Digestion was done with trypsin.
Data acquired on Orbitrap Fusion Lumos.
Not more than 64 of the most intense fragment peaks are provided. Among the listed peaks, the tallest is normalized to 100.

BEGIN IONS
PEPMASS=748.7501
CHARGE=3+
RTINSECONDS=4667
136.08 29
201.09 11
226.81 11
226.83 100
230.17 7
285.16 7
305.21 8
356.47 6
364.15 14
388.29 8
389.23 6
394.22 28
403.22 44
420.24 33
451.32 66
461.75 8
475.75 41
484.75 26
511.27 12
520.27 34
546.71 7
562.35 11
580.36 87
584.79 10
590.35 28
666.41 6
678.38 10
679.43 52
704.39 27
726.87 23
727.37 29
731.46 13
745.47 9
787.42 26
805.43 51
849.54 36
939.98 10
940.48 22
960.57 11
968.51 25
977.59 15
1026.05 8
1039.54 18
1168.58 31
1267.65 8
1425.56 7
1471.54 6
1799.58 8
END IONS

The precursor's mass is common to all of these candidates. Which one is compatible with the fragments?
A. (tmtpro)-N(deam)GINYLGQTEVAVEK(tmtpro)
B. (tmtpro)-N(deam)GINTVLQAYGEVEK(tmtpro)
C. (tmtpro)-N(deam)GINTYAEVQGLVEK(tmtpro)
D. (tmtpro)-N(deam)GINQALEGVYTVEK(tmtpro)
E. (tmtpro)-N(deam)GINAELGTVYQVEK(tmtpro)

(tmtpro)-N(deam)GINTYAEVQGLVEK(tmtpro), listed as C. Matched fragment ions of the b and y series: 7 for A, 7 for B, 13 for C, 6 for D and 6 for E.

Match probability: 99%
Peak labels: 136.08 -> immonium Y; 201.09 -> int AE; 285.16 -> int GIN; 305.21 -> whole tag; 364.15 -> int YAE; 420.24 -> b1; 451.32 -> y1; 562.35 -> a3; 580.36 -> y2; 590.35 -> b3; 679.43 -> y3; 704.39 -> b4; 787.42 -> b5-18; 805.43 -> b5; 849.54 -> y5; 960.57 -> y6-17; 968.51 -> b6; 977.59 -> y6; 1039.54 -> b7; 1168.58 -> b8; 1267.65 -> b9